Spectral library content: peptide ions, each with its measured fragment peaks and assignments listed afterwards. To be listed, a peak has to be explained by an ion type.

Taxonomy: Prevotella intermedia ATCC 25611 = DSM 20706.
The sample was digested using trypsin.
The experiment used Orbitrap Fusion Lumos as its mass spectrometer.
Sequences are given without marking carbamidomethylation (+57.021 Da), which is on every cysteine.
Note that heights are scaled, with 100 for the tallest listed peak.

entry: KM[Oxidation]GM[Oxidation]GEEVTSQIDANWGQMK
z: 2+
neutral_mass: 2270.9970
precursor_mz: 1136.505
peakList:
  129.10: 60  # y1-H2O
  276.14: 16  # b2
  278.15: 30  # y2
  372.17: 17  # int(ANW)
  463.23: 79  # y4
  602.26: 26  # b6-CH4SO
  649.31: 48  # y5
  763.35: 35  # y6
  830.37: 21  # b8-CH4SO
  834.39: 65  # y7
  894.38: 23  # b8
  931.42: 15  # y8-H2O
  949.42: 45  # y8
  1062.50: 29  # y9
  1104.51: 100  # prec-CH4SO^2+
  1127.51: 20  # prec-H2O^2+
  1146.50: 19  # b11-CH4SO
  1190.57: 15  # y10
  1191.57: 18  # y10 isotope
  1277.59: 39  # y11
  1374.62: 33  # b13-CH4SO
  1378.64: 51  # y12
  1379.65: 51  # y12 isotope
  1477.72: 19  # y13
  1606.76: 25  # y14
  1792.82: 17  # y16
Confidence in the match: 0.99

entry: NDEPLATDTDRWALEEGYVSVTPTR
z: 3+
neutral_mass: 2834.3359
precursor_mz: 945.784
peakList:
  136.08: 66  # imm Y
  159.09: 21  # imm W
  230.08: 47  # b2
  359.12: 29  # b3
  660.37: 36  # y6
  759.44: 15  # y7
  882.46: 26  # y15^2+
  979.52: 23  # y9
  990.49: 36  # y17^2+
  1048.00: 15  # y18^2+
  1098.53: 17  # y19^2+
  1099.03: 27  # y19^2+ isotope
  1134.05: 59  # y20^2+
  1190.59: 40  # y21^2+
  1237.61: 17  # y11
  1239.11: 100  # y22^2+
Confidence in the match: 0.99